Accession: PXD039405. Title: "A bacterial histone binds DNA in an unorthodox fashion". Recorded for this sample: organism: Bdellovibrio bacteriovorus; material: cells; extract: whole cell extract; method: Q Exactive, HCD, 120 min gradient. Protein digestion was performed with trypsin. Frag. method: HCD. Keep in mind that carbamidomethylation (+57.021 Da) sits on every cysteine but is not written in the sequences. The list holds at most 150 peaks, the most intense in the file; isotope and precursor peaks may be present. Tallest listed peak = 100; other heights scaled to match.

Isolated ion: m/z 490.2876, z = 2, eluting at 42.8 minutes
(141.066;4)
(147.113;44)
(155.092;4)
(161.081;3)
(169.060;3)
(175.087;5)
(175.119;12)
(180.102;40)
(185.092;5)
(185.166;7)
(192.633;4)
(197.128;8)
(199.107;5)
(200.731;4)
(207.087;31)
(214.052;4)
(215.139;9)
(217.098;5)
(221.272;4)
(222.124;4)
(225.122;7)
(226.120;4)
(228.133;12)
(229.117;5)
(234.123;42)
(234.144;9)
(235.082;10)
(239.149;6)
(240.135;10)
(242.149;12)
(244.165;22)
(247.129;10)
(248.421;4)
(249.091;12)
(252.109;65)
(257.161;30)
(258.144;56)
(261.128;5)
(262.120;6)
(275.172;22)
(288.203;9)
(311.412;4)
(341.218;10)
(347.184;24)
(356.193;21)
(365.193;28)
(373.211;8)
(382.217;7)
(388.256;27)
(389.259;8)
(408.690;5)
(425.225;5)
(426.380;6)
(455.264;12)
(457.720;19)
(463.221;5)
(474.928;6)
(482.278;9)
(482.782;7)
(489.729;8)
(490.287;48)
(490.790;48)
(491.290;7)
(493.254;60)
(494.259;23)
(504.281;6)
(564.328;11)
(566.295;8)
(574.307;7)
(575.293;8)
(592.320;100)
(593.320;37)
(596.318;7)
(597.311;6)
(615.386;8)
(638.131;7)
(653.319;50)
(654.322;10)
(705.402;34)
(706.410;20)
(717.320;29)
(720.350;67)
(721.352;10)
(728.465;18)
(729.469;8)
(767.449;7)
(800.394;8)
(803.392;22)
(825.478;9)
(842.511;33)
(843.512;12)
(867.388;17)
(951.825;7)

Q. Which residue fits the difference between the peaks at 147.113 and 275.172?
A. The distance between the peaks is 128.059, which fits the residue mass of glutamine (Q), 128.059.

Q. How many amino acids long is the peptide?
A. Its length is 8 residues.

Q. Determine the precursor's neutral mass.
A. The neutral mass is 978.561 Da, from (m/z − 1.00728) × 2.

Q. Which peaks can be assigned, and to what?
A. 147.113 = y1, 228.133 = NI internal, 235.082 = b2-NH3, 242.149 = IQ internal, 244.165 = y4²⁺, 247.129 = b4²⁺, 252.109 = b2, 257.161 = y2-H2O, 258.144 = y2-NH3, 275.172 = y2, 341.218 = IQV internal, 347.184 = b3-H2O, 356.193 = NIQ internal, 365.193 = b3, 388.256 = y3, 389.259 = y3 iso1, 455.264 = NIQV internal, 490.287 = precursor²⁺, 490.790 = precursor²⁺ iso1, 491.290 = precursor²⁺ iso2, 493.254 = b4, 494.259 = b4 iso1, 564.328 = a5, 574.307 = b5-H2O, 575.293 = b5-NH3, 592.320 = b5, 593.320 = b5 iso1, 615.386 = y5, 705.402 = b6, 706.410 = b6 iso1, 728.465 = y6, 729.469 = y6 iso1, 825.478 = y7-NH3, 842.511 = y7, 843.512 = y7 iso1

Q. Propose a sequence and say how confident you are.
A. HNIQVLQK 0.99

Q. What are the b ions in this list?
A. b2, b3, b4, b5 and b6.

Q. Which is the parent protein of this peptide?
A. Alanine racemase (B9G79_03755, A0A1Z3N5I5, Bdellovibrio bacteriovorus), residues 18 to 25.

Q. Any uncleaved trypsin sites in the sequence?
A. None were missed.